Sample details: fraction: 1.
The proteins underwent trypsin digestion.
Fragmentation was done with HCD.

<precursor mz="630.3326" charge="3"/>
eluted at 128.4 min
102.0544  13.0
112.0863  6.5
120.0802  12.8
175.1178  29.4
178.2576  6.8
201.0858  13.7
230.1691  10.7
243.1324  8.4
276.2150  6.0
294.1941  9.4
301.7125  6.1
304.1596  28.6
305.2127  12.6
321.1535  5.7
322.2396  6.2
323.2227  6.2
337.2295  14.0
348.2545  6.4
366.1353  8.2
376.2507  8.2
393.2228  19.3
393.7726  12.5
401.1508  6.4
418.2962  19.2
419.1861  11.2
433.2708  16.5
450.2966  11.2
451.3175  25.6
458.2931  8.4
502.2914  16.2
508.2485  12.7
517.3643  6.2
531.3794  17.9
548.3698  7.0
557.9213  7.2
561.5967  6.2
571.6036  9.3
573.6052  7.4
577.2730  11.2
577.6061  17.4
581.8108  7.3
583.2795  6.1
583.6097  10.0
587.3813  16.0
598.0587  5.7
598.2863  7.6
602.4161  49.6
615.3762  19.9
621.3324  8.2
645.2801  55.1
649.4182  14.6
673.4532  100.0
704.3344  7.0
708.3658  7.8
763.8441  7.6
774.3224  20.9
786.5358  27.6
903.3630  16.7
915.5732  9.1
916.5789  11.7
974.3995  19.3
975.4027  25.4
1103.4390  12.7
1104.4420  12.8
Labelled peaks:
102.0544 → imm. E
112.0863 → imm. R-NH3
175.1178 → y1
201.0858 → EA internal
243.1324 → LE internal
304.1596 → y2
305.2127 → intact tag
418.2962 → b1
419.1861 → y3
531.3794 → b2
602.4161 → b3
645.2801 → y5
673.4532 → b4
774.3224 → y6
786.5358 → b5
903.3630 → y7
915.5732 → b6
974.3995 → y8
1103.4390 → y9
1104.4420 → y9 13C
Proposed peptide: [+304.2071]-LLAALEAEEPEDER (prob. 0.99)
Chemical formula: C75[13C]7H134N18[15N]2O30; Calculated monoisotopic mass: 1887.9750 Da; Share of listed intensity explained: 51%; Order taken from the database: P10-E11